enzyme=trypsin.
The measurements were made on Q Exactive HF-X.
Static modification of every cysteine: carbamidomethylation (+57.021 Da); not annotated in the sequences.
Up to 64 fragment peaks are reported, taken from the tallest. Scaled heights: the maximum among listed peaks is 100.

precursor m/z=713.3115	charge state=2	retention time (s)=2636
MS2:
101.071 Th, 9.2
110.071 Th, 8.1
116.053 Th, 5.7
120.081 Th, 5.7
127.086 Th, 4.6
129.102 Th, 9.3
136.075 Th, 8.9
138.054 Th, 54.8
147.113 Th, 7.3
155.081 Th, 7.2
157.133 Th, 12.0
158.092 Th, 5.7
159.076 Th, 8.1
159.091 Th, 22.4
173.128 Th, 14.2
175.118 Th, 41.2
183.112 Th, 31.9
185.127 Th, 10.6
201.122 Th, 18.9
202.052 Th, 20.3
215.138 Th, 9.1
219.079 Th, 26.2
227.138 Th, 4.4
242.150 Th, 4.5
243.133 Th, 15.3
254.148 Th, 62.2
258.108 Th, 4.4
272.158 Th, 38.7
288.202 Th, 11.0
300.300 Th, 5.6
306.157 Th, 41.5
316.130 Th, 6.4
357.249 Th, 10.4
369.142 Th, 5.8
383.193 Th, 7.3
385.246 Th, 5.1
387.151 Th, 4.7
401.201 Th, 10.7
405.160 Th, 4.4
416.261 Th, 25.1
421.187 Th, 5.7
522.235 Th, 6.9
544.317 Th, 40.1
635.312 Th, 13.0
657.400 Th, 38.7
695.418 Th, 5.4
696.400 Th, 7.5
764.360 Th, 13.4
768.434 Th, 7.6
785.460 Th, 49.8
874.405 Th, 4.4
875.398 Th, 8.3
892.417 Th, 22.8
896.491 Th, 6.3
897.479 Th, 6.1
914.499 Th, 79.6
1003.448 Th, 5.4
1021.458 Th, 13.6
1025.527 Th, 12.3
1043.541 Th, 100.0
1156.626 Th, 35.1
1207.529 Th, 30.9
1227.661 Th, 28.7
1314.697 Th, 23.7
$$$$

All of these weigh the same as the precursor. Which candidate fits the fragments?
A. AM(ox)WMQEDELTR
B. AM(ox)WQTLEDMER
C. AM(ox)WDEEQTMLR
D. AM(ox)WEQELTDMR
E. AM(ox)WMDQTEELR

(D)
Series b and y, matched ions: 5 for A, 5 for B, 6 for C, 11 for D and 6 for E.

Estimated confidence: confident, 99%
Fragment ions:
  101.071 imm. Q
  155.081 b2-CH4SO
  158.092 y1-NH3
  159.091 imm. W
  175.118 y1
  219.079 b2
  306.157 y2
  387.151 b3-H2O
  405.160 b3
  421.187 y3
  522.235 y4
  635.312 y5
  764.360 y6
  874.405 y7-H2O
  875.398 y7-NH3
  892.417 y7
  1003.448 y8-H2O
  1021.458 y8
  1207.529 y9